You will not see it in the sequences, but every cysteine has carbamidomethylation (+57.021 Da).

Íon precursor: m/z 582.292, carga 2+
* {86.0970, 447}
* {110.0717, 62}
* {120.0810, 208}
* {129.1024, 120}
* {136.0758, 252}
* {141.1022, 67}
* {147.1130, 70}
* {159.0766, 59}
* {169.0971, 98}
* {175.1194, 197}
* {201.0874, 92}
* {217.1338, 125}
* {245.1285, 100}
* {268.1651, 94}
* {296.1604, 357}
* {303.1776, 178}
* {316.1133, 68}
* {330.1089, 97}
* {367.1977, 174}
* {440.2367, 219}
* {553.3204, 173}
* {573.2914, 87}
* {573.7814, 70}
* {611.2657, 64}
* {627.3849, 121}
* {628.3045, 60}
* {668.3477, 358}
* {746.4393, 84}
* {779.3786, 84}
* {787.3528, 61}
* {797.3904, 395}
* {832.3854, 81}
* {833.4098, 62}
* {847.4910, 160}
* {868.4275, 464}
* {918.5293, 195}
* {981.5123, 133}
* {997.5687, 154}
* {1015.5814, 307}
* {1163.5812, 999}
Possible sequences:
  (pyro)-QALAEDLHQR | very strong
Elemental formula: C49H78N16O17
Monoisotopic mass: 1162.5731 Da
Bonds covered: 8 of 9
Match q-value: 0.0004
Neutral mass: 1162.569 Da
Stretches of unproven order: Q1-A2
Interpreted peaks: imm. L/I at 86.0970, imm. H at 110.0717, y(1) at 175.1194, internal AE at 201.0874, a(3) at 268.1651, b(3) at 296.1604, y(2) at 303.1776, internal AED at 316.1133, b(4) at 367.1977, y(3) at 440.2367, y(4) at 553.3204, prec-H2O^2+ at 573.2914, prec-NH3^2+ at 573.7814, b(6) at 611.2657, y(5) at 668.3477, y(6)-H2O at 779.3786, y(6) at 797.3904, y(7) at 868.4275, y(8) at 981.5123, prec at 1163.5812

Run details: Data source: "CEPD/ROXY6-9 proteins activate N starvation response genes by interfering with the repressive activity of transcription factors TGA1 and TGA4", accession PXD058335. Sample organism: Arabidopsis thaliana. The sample: strain: Col-0; material: root; treatment: biotin 150 µM, 1 h; extract: streptavidin pull-down of biotinylated proteins. The sample was digested using trypsin. Tandem mass spectra were obtained on Q Exactive HF. Fragments with a clear isotope pattern were recalculated as singly charged ions.